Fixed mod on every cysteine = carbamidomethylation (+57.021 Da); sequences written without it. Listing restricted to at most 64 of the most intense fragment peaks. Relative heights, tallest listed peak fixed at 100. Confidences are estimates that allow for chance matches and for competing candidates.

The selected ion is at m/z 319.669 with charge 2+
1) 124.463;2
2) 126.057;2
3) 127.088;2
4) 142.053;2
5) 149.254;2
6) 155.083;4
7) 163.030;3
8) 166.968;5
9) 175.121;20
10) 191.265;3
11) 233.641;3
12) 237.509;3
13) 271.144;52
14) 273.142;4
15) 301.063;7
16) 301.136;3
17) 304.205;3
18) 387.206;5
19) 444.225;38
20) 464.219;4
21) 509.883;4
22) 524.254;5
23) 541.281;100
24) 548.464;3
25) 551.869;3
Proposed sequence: PPGPN[+0.9840]R
ID confidence: near certain
Mods: deamidation on N5
Molecular formula: C27H43N9O9
Intensity explained: 82%
Bonds covered: 4 of 5
Neutral mass: 637.323 Da
Explained peaks: 127.088 = internal PG-CO | 155.083 = internal PG | 175.121 = y1 | 271.144 = y5 2+ | 387.206 = y3 | 444.225 = y4 | 464.219 = b5 | 524.254 = y5-NH3 | 541.281 = y5

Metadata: The sample was obtained from Homo sapiens. Ion dissociation was performed by HCD.